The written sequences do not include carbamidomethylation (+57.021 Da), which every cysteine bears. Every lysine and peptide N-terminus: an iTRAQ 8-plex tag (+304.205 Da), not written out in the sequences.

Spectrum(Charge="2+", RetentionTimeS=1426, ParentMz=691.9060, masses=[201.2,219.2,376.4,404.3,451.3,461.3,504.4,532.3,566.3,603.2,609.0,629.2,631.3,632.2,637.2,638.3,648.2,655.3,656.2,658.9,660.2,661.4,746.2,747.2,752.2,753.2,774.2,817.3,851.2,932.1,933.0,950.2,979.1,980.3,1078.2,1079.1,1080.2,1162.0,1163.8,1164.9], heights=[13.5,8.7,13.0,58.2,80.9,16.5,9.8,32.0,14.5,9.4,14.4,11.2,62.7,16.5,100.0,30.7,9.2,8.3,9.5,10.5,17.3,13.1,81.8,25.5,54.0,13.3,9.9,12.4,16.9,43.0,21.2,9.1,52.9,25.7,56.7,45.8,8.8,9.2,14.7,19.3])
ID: VGAVN[+0.9840]ADK
Estimated probability: 99%
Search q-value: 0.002 | From protein: Protein disulfide-isomerase A6 (Pdia6, Q63081) | Position in protein: 78-85 | Precursor neutral mass: 1381.797 Da
Identified fragments: 376.4 is a1 or y4++; 404.3 is b1; 451.3 is y1; 461.3 is b2; 504.4 is a3; 532.3 is b3; 566.3 is y2; 631.3 is b4; 632.2 is b4 M+1; 637.2 is y3; 638.3 is y3 M+1; 746.2 is b5; 747.2 is b5 M+1; 752.2 is y4; 753.2 is y4 M+1; 817.3 is b6; 851.2 is y5; 979.1 is y7; 980.3 is y7 M+1

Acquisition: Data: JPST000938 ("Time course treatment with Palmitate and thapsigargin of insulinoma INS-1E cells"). The sample under study is from Rattus rattus. Conditions of this sample: material: INS-1E insulinoma cells; strain: INS-1E. Proteolytic enzyme: trypsin. Instrument: LTQ Orbitrap Velos (fragmentation by CID). Fragment m/z values are accurate only to about 0.5.